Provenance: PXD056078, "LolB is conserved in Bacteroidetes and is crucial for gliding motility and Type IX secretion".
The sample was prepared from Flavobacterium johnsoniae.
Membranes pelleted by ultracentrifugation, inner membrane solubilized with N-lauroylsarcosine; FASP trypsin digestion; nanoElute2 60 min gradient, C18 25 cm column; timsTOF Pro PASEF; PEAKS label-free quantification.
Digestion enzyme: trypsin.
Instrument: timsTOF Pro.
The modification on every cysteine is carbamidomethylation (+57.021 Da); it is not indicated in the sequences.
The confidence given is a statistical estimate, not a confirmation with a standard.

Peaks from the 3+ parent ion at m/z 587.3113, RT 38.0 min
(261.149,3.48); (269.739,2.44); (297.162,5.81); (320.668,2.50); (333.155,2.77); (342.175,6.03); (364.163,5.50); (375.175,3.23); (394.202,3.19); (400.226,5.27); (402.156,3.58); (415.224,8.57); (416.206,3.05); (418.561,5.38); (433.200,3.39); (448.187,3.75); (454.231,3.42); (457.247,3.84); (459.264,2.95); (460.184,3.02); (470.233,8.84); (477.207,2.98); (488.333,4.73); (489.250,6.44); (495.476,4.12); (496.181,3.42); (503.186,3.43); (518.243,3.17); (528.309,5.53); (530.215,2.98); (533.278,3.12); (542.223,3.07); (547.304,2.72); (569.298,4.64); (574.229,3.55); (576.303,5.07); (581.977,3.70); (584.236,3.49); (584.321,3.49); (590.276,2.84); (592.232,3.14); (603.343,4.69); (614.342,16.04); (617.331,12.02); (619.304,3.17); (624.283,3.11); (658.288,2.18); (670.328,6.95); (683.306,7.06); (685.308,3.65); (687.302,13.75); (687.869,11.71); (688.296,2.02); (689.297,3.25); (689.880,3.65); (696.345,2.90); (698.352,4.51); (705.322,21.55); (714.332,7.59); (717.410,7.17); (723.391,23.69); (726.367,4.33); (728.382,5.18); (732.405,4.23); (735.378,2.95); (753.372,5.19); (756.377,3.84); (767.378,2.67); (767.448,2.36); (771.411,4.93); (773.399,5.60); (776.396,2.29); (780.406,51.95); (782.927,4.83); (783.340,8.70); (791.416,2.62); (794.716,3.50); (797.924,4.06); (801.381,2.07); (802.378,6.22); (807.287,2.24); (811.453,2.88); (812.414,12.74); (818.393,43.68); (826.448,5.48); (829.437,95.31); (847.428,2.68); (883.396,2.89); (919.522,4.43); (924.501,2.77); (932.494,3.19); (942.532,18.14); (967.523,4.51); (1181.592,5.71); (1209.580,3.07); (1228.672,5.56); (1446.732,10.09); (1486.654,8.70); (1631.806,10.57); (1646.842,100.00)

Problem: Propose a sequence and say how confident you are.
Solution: ISNAFGDLLPEDKVNK - firm, 99%

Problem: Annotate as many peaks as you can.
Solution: 603.343 y5, 829.437 y7, 415.224 y7++, 942.532 y8, 528.309 y9++, 614.342 y11++, 687.869 y12++, 723.391 y13++, 780.406 y14++, 1646.842 y15, 533.278 b5, 705.322 b7, 818.393 b8, 812.414 y7-NH3, 924.501 y8-H2O, 771.411 y14-H2O++, 687.302 b7-H2O, 688.296 b7-NH3, 801.381 b8-NH3, 333.155 internal NAF, 569.298 internal PEDKV

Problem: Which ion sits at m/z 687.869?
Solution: m/z 687.869: y12++, the last 12 residues (FGDLLPEDKVNK), charge 2+.